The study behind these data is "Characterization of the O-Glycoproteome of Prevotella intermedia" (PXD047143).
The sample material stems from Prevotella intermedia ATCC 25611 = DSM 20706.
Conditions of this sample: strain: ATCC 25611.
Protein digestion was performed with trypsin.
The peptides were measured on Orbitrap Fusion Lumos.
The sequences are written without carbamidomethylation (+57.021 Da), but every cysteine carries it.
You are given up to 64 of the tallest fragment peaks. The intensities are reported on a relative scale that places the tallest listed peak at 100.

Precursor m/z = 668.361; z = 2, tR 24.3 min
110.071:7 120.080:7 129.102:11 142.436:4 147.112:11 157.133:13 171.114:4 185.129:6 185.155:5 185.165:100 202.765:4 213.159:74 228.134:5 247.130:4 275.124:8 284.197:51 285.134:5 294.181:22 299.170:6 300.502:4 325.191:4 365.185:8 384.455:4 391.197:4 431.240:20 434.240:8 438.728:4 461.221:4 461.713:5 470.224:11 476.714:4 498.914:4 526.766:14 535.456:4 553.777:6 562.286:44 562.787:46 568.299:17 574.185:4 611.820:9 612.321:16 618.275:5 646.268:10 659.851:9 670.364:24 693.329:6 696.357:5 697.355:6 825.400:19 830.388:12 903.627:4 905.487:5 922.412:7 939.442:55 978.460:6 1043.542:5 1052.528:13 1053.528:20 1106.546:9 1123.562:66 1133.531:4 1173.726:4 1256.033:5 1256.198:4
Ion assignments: {"147.11": "y1", "294.18": "y2", "431.24": "y3", "568.30": "y4", "696.36": "y5", "825.40": "y6", "939.44": "y7", "470.22": "y7^2", "1052.53": "y8", "526.77": "y8^2", "1123.56": "y9", "562.29": "y9^2", "611.82": "y10^2", "213.16": "b2", "284.20": "b3", "905.49": "b8", "129.10": "y1-18", "922.41": "y7-17", "461.22": "y7-18^2", "461.71": "y7-17^2", "1106.55": "y9-17", "553.78": "y9-17^2", "185.17": "a2", "659.85": "precursor-17^2", "157.13": "int AL-28", "171.11": "int VA", "185.13": "int AL", "228.13": "int LN", "247.13": "int HH-28", "275.12": "int HH", "285.13": "int HF", "299.17": "int ALN", "110.07": "H immonium", "120.08": "F immonium", "562.79": "y9^2 iso1"}
Ranking:
1. LVALNEQHHFK (confidence 99%)
Modifications: none | Calculated monoisotopic mass: 1334.7095 Da | Matched intensity: 78% | Bonds covered: 10 of 10 | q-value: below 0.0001 | Observed mass: 1334.707 Da | Order taken from the database: none